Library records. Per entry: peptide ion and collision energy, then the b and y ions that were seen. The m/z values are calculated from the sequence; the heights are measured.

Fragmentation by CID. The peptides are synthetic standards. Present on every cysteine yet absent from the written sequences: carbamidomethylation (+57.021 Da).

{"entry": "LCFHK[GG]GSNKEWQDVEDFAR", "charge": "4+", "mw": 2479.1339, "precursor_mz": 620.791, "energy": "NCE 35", "m_z": [246.156, 274.122, 279.628, 368.685, 393.224, 400.697, 426.198, 429.208, 472.724, 474.893, 490.228, 501.238, 508.251, 512.907, 529.745, 541.918, 543.925, 558.249, 560.925, 582.267, 583.267, 593.793, 637.294, 641.638, 658.314, 687.324, 696.646, 711.836, 736.362, 745.669, 751.354, 768.857, 789.691, 800.387, 812.374, 815.383, 840.884, 851.389, 857.409, 872.897, 922.431, 944.441, 961.953, 979.448, 986.952, 1044.466], "intensity": [40, 60, 20, 30, 180, 30, 10, 30, 30, 20, 30, 30, 290, 20, 60, 20, 120, 100, 20, 539, 40, 60, 599, 80, 120, 90, 100, 30, 999, 40, 60, 40, 380, 80, 60, 160, 100, 170, 50, 260, 110, 20, 50, 20, 20, 10], "assignment": ["y2", "b2", "b4^2", "y6^2", "y3", "b5^2", "y7^2", "b6^2", "b7^2", "y11^3", "y8^2", "b11^3", "y4", "y12^3", "b8^2", "y13^3", "b12^3", "b4", "y14^3", "b13^3", "y9^2", "b9^2", "y5", "y15^3", "b10^2", "y16^3", "b16^3", "y11^2", "y6", "b17^3", "b11^2", "y12^2", "y18^3", "b5", "y13^2", "b12^2", "y14^2", "y7", "b6", "b13^2", "b14^2", "b7", "y15^2", "y8", "b15^2", "b16^2"]}

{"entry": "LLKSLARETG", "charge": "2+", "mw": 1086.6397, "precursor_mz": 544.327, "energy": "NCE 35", "m_z": [227.175, 355.270, 391.766, 431.243, 442.302, 456.287, 462.231, 487.785, 506.811, 533.268, 555.386, 626.424, 646.352, 733.384, 782.525, 861.479, 911.567, 974.563], "intensity": [50, 40, 20, 999, 120, 100, 80, 260, 360, 140, 60, 40, 240, 879, 40, 290, 20, 10], "assignment": ["b2", "b3", "b7^2", "y8^2", "b4", "b8^2", "y4", "y9^2", "b9^2", "y5", "b5", "b6", "y6", "y7", "b7", "y8", "b8", "y9"]}

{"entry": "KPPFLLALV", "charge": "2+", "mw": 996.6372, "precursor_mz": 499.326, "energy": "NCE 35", "m_z": [226.155, 231.170, 302.207, 384.244, 415.292, 440.786, 470.276, 528.376, 583.360, 696.444, 767.481, 772.497, 880.565], "intensity": [20, 200, 70, 160, 50, 999, 100, 80, 80, 190, 490, 40, 500], "assignment": ["b2", "y2", "y3", "b7^2", "y4", "b8^2", "b4", "y5", "b5", "b6", "b7", "y7", "b8"]}

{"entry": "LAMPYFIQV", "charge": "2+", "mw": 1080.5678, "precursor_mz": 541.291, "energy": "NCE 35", "m_z": [185.128, 246.145, 316.169, 359.229, 413.222, 506.297, 576.285, 669.361, 723.353, 766.413, 836.438, 897.454, 964.496], "intensity": [40, 110, 180, 689, 50, 200, 180, 30, 999, 539, 260, 20, 270], "assignment": ["b2", "y2", "b3", "y3", "b4", "y4", "b5", "y5", "b6", "y6", "b7", "y7", "b8"]}

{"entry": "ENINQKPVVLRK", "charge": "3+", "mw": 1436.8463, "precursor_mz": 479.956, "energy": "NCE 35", "m_z": [147.113, 208.653, 244.093, 258.187, 303.214, 307.721, 356.247, 357.177, 364.190, 412.717, 416.298, 420.295, 462.251, 471.220, 484.324, 511.785, 515.366, 541.346, 568.327, 597.888, 599.278, 614.435, 646.378, 654.909, 711.488, 727.373], "intensity": [20, 30, 20, 80, 50, 20, 999, 260, 20, 30, 220, 20, 390, 170, 150, 10, 340, 340, 30, 909, 549, 160, 70, 30, 639, 10], "assignment": ["y1", "y3^2", "b2", "y4^2", "y2", "y5^2", "y6^2", "b3", "b6^2", "b7^2", "y3", "y7^2", "b8^2", "b4", "y8^2", "b9^2", "y4", "y9^2", "b10^2", "y10^2", "b5", "y5", "b11^2", "y11^2", "y6", "b6"]}

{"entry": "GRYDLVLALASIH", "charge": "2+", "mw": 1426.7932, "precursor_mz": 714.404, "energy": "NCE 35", "m_z": [269.161, 356.193, 362.721, 377.193, 409.232, 412.255, 427.230, 444.751, 468.797, 492.220, 501.293, 526.311, 536.811, 540.314, 580.327, 605.304, 607.843, 611.351, 636.869, 685.893, 704.373, 724.435, 817.457, 823.504, 888.494, 936.588, 1001.578, 1051.615, 1072.615, 1159.647, 1214.678, 1272.731], "intensity": [40, 60, 70, 10, 30, 10, 90, 90, 20, 160, 90, 20, 50, 120, 100, 160, 40, 140, 90, 999, 260, 40, 110, 50, 270, 110, 180, 10, 160, 160, 20, 509], "assignment": ["y2", "y3", "y7^2", "b3", "b7^2", "y8^2", "y4", "b8^2", "y9^2", "b4", "b9^2", "y10^2", "b10^2", "y5", "b11^2", "b5", "y11^2", "y6", "b12^2", "y12^2", "b6", "y7", "b7", "y8", "b8", "y9", "b9", "y10", "b10", "b11", "y11", "b12"]}

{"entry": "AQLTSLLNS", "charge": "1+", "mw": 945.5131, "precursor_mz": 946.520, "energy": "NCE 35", "m_z": [533.293, 614.351, 634.341, 727.435, 747.425, 841.478, 875.483], "intensity": [100, 539, 90, 999, 150, 659, 140], "assignment": ["y5", "b6", "y6", "b7", "y7", "b8", "y8"]}

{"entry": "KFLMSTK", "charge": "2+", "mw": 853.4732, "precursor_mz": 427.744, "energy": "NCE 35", "m_z": [147.113, 276.171, 335.193, 389.255, 466.233, 520.295, 579.317, 708.375, 726.385], "intensity": [21, 42, 62, 21, 83, 21, 354, 62, 999], "assignment": ["y1", "b2", "y3", "b3", "y4", "b4", "y5", "b6", "y6"]}

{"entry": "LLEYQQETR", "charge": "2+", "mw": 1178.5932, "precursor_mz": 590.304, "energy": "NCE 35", "m_z": [175.119, 227.175, 276.167, 331.167, 356.218, 405.209, 412.698, 477.220, 519.281, 533.268, 647.340, 661.326, 775.398, 824.390, 904.441, 953.432, 1005.489, 1066.516], "intensity": [20, 280, 170, 20, 160, 160, 10, 140, 100, 519, 110, 370, 60, 709, 80, 999, 50, 40], "assignment": ["y1", "b2", "y2", "y5^2", "b3", "y3", "y6^2", "y7^2", "b4", "y4", "b5", "y5", "b6", "y6", "b7", "y7", "b8", "y8"]}

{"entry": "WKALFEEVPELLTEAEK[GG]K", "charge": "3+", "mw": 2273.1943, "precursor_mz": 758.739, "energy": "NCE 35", "m_z": [295.169, 315.182, 386.219, 389.251, 410.214, 452.732, 466.756, 499.303, 502.266, 518.293, 523.298, 550.792, 589.330, 615.314, 636.346, 646.371, 671.856, 685.880, 718.373, 728.398, 750.401, 775.414, 778.922, 814.923, 819.421, 843.443, 878.961, 888.457, 904.456, 932.505, 943.483, 944.999, 980.517, 1003.525, 1044.565, 1045.589, 1064.552, 1174.631, 1229.620, 1271.684, 1342.704, 1370.753, 1455.788], "intensity": [10, 60, 30, 170, 40, 30, 40, 60, 30, 130, 40, 10, 350, 70, 999, 70, 300, 90, 370, 160, 20, 40, 80, 50, 709, 80, 30, 200, 130, 250, 120, 80, 210, 629, 40, 100, 80, 30, 50, 280, 50, 20, 30], "assignment": ["y4^2", "b2", "b3", "y2", "y6^2", "b7^2", "y7^2", "b4", "b8^2", "y3", "y8^2", "b9^2", "y4", "b10^2", "y10^2", "b5", "b11^2", "y11^2", "y5", "b12^2", "y12^2", "b6", "b13^2", "y13^2", "y6", "b14^2", "b15^2", "y14^2", "b7", "y7", "b16^2", "y15^2", "y16^2", "b8", "y17^2", "y8", "b17^2", "y9", "b10", "y10", "b11", "y11", "b12"]}

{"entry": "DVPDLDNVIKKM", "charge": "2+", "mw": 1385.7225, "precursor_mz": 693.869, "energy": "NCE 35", "m_z": [278.153, 406.248, 480.781, 519.332, 540.266, 586.821, 636.355, 655.293, 732.444, 847.471, 868.405, 960.555, 981.489, 1075.582, 1172.634], "intensity": [30, 30, 40, 20, 10, 999, 160, 10, 80, 30, 20, 40, 30, 20, 80], "assignment": ["y2", "y3", "y8^2", "y4", "b5", "y10^2", "y11^2", "b6", "y6", "y7", "b8", "y8", "b9", "y9", "y10"]}